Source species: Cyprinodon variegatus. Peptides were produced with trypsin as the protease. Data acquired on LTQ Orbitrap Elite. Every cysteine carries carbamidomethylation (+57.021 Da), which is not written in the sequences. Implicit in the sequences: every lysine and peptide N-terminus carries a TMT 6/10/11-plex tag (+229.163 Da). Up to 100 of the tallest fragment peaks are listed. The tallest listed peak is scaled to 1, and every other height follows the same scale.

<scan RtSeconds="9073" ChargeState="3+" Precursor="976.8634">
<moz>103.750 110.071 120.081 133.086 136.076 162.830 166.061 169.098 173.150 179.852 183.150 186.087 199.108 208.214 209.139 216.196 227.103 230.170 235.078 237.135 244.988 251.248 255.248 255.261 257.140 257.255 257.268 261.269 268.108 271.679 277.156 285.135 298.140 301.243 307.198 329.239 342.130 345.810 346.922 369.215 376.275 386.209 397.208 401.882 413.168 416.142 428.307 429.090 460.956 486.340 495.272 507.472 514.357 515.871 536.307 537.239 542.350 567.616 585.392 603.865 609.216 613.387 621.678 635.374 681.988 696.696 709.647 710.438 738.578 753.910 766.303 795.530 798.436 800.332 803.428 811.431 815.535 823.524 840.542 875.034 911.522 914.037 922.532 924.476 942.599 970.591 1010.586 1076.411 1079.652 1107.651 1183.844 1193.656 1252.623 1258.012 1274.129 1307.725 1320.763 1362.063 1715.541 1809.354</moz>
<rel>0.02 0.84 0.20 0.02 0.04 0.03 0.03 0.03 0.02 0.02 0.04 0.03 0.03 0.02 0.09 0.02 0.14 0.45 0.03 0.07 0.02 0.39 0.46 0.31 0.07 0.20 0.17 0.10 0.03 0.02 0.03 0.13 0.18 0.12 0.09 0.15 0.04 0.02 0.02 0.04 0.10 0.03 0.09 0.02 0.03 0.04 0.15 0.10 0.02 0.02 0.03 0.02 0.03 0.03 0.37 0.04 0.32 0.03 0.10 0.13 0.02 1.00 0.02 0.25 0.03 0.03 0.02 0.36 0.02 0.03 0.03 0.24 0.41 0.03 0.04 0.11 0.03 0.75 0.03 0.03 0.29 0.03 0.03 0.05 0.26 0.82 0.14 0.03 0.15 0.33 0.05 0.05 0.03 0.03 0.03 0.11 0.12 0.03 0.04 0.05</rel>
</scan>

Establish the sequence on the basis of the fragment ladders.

The uncharged mass of the precursor at m/z 976.8634 (3+) is 2927.568 Da.

y-ion ladder, read starting at the C-terminus, from H2O plus a proton (19.018):
y1 376.275: +357.257 = K(+229.16)
y2 536.307: +160.032 = C(+57.02)
y3 635.374: +99.067 = V
y4 798.436: +163.062 = Y
y5 911.522: +113.086 = L/I
y6 1010.586: +99.064 = V
y(n) 1307.725: +297.139 = a stretch of undetermined residues
Spacing between the final y ion and MH+: 1620.85 = a stretch of undetermined residues

The b ions, taken from the N-terminus, build up from a proton (1.007):
b1 329.239: +328.232 = V with the terminal +229.16
b2 428.307: +99.068 = V
b3 542.350: +114.043 = N
b4 613.387: +71.037 = A
b5 710.438: +97.051 = P
b6 823.524: +113.086 = L/I
b7 970.591: +147.067 = F
b8 1107.651: +137.060 = H
b10 1320.763: +213.112 = a gap that could be G + R, or N + V

Given the precursor mass, the b ion at 1320.763 and the y ion at 1307.725 break bonds that are 301.09 apart: a gap that could be D + W

Together the steps give VVNAPLFH{213.112}{301.09}{297.139}VLYVCK, with each open stretch written as its mass. Read L as L or I.

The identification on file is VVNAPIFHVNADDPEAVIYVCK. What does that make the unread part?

VN weighs 213.111, for the gap of 213.112.
ADD weighs 301.091, for the gap of 301.09.
PEA weighs 297.132, for the gap of 297.139.
The peptide's calculated mass is 2927.562 Da.

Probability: 99%
Fragment assignments:
immonium H: 110.071
immonium F: 120.081
immonium Y: 136.076
int(AP): 169.098
int(NA): 186.087
int(PE-CO): 199.108
int(HV-CO): 209.139
int(PE): 227.103
whole tag: 230.170
int(HV): 237.135
int(FH-CO): 257.140
int(IY): 277.156
int(FH): 285.135
int(PEA): 298.140
a1: 301.243
b1: 329.239
int(DPE): 342.130
y1: 376.275
int(PEAV): 397.208
int(DPEA): 413.168
int(NADD): 416.142
b2: 428.307
int(PIFH): 495.272
a3: 514.357
y2: 536.307
b3: 542.350
a4: 585.392
b9++: 603.865
b4: 613.387
y3: 635.374
b5: 710.438
b12++: 753.910
a6: 795.530
y4: 798.436
b13++: 811.431
b6: 823.524
y5: 911.522
b15++: 924.476
a7: 942.599
b7: 970.591
y6: 1010.586
a8: 1079.652
b8: 1107.651
y9: 1307.725
b10: 1320.763